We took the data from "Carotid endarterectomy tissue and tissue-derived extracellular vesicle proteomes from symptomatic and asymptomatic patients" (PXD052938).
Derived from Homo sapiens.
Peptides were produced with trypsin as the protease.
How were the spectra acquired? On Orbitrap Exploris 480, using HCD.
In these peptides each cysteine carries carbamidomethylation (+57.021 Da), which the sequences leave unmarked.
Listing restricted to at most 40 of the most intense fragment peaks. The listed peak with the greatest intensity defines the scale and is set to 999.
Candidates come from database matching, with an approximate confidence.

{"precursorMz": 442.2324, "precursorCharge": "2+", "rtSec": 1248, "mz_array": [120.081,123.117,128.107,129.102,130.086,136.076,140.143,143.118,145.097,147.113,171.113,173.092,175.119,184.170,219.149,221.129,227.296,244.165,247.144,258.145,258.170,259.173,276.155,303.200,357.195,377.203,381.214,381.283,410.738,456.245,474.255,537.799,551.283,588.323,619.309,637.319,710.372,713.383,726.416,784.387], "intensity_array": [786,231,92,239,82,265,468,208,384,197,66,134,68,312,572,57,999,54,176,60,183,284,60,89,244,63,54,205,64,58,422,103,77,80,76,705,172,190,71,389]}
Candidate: VFYPTEK
Conf.: 0.99
Calculated mass: 882.4487 Da; Precursor error: +1.7 ppm; Intensity explained: 46%; Cleavages seen: 6 of 6; Protein's organism: Homo sapiens; Precursor neutral mass: 882.450 Da; Peptide ends: one end was not made by the enzyme; Order taken from the database: none
Fragment annotation: immonium F at 120.081 | y1-H2O at 129.102 | y1-NH3 at 130.086 | immonium Y at 136.076 | y1 at 147.113 | a2 at 219.149 | b2 at 247.144 | y2-H2O at 258.145 | y2 at 276.155 | y3 at 377.203 | y4-H2O at 456.245 | y4 at 474.255 | y5-H2O at 619.309 | y5 at 637.319 | y6 at 784.387